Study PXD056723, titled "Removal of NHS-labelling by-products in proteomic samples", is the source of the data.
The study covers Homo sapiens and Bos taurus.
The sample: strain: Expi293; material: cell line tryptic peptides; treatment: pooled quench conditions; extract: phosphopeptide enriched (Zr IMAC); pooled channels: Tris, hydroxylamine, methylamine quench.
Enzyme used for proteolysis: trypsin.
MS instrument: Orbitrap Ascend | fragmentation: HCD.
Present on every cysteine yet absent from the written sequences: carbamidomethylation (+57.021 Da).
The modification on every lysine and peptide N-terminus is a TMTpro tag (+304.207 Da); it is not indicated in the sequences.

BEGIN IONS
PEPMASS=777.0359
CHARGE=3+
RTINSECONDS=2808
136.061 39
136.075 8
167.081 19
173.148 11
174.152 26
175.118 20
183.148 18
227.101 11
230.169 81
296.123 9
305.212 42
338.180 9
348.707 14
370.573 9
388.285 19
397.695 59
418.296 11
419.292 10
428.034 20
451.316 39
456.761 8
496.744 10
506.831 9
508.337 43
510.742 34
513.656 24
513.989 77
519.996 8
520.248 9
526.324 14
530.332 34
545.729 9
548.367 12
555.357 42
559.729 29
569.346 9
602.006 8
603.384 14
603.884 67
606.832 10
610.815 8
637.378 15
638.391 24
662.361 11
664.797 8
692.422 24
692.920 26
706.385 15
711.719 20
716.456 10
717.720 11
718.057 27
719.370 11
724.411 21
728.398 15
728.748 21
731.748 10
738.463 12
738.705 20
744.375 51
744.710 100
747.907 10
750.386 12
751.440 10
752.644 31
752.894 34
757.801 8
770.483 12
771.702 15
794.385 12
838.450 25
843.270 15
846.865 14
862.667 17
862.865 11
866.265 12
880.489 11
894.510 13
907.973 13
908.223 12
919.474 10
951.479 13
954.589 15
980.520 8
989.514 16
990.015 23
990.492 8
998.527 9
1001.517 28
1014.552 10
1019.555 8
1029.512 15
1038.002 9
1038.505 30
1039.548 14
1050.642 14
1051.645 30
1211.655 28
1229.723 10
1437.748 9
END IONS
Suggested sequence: RICS[Phospho]HHGVCSNEGK 85%
Mods: phosphorylation on S4
Molecular formula: C80[13C]14H156N27[15N]4O31PS2
Intensity explained: 18%
Bonds covered: 4 of 13
Neutral mass: 2328.086 Da
Fragment annotation: {"305.21": "cleaved tag", "451.32": "y1+", "508.34": "y2+", "510.74": "b5-H2O++", "637.38": "y3+", "744.38": "prec-H3PO4+++", "744.71": "prec-H3PO4+++ isotope", "838.45": "y5+", "846.87": "b11++"}